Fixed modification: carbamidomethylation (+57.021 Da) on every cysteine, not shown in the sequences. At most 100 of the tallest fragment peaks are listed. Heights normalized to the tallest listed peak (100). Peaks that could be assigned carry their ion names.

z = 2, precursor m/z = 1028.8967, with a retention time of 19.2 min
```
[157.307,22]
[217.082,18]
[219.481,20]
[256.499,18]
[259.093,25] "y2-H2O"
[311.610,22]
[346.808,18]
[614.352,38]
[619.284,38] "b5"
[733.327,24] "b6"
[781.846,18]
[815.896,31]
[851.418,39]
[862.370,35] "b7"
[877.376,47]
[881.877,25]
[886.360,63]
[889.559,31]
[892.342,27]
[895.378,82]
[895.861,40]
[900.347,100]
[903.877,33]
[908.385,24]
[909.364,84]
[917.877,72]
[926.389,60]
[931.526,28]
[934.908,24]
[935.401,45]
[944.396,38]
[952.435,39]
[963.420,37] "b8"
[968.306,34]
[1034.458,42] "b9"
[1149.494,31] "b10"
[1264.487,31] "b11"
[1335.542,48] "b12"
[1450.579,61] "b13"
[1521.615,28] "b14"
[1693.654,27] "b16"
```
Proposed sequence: REDFANETADDADAGDSEE
Est. probability: 0.99
Modified residues: none | Calculated monoisotopic mass: 2055.7777 Da | Error: +0.5 ppm | Cleavages seen: 11 of 18 | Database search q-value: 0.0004 | Neutral mass: 2055.779 Da

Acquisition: For digestion, trypsin was used. Spectra were recorded on LTQ Orbitrap Elite using HCD fragmentation.